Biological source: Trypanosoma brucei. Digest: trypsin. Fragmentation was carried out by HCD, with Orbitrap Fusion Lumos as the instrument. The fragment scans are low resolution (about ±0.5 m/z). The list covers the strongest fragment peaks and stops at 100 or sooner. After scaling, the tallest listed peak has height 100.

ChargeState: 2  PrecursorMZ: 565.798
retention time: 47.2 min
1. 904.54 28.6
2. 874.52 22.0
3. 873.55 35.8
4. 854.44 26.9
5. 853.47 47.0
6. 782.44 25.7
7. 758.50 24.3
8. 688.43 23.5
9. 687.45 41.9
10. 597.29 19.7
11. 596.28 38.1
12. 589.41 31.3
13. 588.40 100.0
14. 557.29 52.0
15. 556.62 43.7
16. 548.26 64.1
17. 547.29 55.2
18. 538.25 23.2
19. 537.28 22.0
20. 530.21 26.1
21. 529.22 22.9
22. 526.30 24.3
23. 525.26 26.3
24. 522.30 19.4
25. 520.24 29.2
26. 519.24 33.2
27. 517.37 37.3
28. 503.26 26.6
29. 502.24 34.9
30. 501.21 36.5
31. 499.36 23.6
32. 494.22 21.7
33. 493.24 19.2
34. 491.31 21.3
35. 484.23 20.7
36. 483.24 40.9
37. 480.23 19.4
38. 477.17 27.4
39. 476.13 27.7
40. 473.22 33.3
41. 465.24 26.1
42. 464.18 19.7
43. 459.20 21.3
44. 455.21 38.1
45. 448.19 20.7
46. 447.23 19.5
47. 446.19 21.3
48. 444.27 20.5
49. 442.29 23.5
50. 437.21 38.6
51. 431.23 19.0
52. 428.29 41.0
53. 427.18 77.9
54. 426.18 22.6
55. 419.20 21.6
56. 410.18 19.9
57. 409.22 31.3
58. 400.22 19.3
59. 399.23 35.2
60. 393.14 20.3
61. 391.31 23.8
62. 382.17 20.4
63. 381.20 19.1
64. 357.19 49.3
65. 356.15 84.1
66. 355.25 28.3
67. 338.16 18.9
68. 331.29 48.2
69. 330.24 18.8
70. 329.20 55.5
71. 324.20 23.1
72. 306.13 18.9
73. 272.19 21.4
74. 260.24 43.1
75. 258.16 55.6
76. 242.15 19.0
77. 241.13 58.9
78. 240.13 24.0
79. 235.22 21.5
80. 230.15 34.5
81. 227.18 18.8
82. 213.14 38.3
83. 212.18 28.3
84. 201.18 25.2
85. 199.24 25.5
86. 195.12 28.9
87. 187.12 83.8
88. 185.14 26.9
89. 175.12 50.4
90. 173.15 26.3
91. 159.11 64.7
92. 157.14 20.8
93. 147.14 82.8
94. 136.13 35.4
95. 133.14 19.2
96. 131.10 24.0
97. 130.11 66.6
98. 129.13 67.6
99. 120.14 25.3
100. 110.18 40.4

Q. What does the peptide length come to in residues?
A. 10 residues.

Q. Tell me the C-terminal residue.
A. K = lysine.

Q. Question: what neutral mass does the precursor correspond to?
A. Take the m/z, subtract 1.00728, multiply what remains by 2, and you get 1129.581 Da.

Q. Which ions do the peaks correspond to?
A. y_1 = 147.14, y_2 = 260.24, y_3 = 331.29, y_4 = 517.37, y_5 = 588.40, y_6 = 687.45, y_7 = 758.50, y_8 = 873.55, b_2 = 258.16, b_4 = 444.27, y_1-H2O = 129.13, y_4-H2O = 499.36, b_2-H2O = 240.13, b_2-NH3 = 241.13, b_3-H2O = 355.25, b_3-NH3 = 356.15, b_4-H2O = 426.18, b_4-NH3 = 427.18, b_5-H2O = 525.26, b_6-H2O = 596.28, b_7-H2O = 782.44, b_8-H2O = 853.47, a_2 = 230.15, parent-H2O++ = 556.62, Imm-W = 159.11, y_5 13C = 589.41, y_6 13C = 688.43, y_8 13C = 874.52

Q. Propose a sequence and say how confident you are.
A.
  QEDAVAWAIK, very high, 99%

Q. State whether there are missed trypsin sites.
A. The peptide contains none.

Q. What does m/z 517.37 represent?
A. For m/z 517.37, the assignment is y_4: the last 4 residues (WAIK), charge 1+.